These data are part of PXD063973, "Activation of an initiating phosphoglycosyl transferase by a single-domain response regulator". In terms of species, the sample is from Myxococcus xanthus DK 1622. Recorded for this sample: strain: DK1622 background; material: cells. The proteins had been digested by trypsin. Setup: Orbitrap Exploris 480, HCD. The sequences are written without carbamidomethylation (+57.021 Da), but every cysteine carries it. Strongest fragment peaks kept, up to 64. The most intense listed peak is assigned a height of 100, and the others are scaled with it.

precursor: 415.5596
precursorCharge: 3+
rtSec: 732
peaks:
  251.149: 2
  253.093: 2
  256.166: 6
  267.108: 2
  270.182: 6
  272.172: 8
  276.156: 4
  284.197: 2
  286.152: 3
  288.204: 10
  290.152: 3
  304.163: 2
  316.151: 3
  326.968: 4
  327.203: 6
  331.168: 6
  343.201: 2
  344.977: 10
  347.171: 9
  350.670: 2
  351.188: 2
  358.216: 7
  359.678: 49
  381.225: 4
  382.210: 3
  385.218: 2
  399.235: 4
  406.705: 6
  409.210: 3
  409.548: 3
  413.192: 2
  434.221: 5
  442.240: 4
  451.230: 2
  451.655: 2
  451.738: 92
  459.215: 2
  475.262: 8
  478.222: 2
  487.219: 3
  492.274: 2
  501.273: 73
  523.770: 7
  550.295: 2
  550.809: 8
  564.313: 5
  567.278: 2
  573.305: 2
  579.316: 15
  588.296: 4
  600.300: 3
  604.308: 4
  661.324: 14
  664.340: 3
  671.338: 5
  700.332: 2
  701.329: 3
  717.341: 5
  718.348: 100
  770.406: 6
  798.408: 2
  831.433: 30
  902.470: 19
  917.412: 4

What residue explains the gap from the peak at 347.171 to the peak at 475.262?
The gap equals 128.091 and corresponds to lysine (K), which has a residue mass of 128.095.

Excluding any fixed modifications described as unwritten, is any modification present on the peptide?
No modification to report.

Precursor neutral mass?
Applying (m/z − 1.00728) × 3 yields 1243.657 Da.

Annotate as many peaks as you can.
y3 +DGR 347.171, y4 +K 475.262, y5 +E 604.308, y6 +G 661.324, y6^2 331.168, y7 +G 718.348, y7^2 359.678, y8 +I 831.433, y9 +A 902.470, y9^2 451.738, y10^2 +V 501.273, y11^2 +V 550.809, y12^2 +G 579.316, b4 343.201, b9 770.406, y7-18 700.332, y7-17 701.329, y7-18^2 350.670, internal GVV 256.166, internal VVA 270.182, internal VAI 284.197, internal GVVA 327.203

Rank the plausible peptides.
SGVVAIGGEKDGR (prob. 99%)
Further peaks fit a co-eluting peptide: RVEGHNFDIR, 3+, precursor 414.88. Ions: y2 288.204, b3 385.218, b4 442.240, y4 550.295, y5 664.340